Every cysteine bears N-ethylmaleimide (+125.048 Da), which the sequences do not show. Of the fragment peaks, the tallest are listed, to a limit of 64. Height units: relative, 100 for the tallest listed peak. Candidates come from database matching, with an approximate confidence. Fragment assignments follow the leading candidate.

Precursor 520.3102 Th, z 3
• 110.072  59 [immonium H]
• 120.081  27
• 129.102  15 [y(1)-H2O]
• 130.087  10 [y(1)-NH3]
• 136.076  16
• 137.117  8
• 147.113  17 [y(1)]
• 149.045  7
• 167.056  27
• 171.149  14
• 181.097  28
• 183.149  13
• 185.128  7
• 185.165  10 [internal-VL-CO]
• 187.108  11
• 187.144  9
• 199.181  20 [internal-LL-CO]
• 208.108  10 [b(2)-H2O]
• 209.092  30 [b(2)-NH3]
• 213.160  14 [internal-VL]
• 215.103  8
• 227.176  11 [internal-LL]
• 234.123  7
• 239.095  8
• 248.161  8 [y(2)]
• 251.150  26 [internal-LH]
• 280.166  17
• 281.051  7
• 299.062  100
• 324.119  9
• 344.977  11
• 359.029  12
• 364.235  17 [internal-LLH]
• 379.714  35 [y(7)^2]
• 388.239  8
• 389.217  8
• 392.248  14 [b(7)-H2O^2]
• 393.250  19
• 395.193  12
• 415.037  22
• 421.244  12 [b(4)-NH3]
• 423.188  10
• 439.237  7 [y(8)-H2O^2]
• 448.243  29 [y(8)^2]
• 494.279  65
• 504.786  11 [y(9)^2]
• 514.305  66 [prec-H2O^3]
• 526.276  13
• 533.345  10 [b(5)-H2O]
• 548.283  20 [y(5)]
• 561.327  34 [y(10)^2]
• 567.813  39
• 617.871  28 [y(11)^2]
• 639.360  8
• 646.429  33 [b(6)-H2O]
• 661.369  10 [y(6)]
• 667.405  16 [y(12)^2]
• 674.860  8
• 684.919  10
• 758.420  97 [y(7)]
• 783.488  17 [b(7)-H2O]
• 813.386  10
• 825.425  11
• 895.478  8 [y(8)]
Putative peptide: QPVLLLHPLGGWTK
Assignment confidence: 99%
Alternatives: none in contention
PTMs: none
Monoisotopic mass: 1557.9031 Da
Backbone bonds with an ion: 10 of 13
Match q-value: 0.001
Residues whose order the peaks leave open: Q1-P2, G10-W12

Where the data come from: The biological source of the sample is Drosophila melanogaster. The proteins had been digested by trypsin. Setup: Q Exactive Plus, HCD.